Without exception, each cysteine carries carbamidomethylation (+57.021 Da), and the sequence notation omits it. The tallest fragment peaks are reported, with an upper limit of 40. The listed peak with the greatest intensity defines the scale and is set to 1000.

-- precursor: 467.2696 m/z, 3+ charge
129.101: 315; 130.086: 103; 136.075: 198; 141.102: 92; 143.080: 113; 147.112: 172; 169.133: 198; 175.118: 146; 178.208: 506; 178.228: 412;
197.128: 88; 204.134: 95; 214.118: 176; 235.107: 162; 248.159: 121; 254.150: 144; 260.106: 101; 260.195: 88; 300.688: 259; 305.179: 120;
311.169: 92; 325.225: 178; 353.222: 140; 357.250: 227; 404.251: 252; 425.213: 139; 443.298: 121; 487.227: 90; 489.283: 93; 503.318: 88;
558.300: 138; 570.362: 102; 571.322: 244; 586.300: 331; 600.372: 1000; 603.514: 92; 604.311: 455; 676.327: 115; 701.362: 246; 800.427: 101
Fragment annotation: 600.372 [y6]; 604.311 [b4]; 586.300 [b4-H2O]; 129.101 [y1-H2O]; 300.688 [y6^2]; 404.251 [y4]; 701.362 [b5]; 169.133 [internal PV-CO]; 147.112 [y1]; 254.150 [internal PVG]; 248.159 [y2]; 130.086 [y1-NH3]; 800.427 [b6]; 489.283 [b3]; 197.128 [internal PV]; 503.318 [y5]
What it could be: {"K[GG]VFDPVPVGVTK": "very high, 99%"}
Modifications: a diglycine remnant of ubiquitin on K1
Calculated mass: 1398.7871 Da
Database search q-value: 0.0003
From protein: ATP-dependent RNA helicase A (DHX9, Q08211)
Protein positions: 697-708
Taxon: Homo sapiens

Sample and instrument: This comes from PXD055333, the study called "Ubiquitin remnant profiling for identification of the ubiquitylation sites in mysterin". This one is from Homo sapiens. Proteins were cut into peptides with trypsin. The measurements used Orbitrap Fusion Lumos as the mass spectrometer and HCD for fragmentation.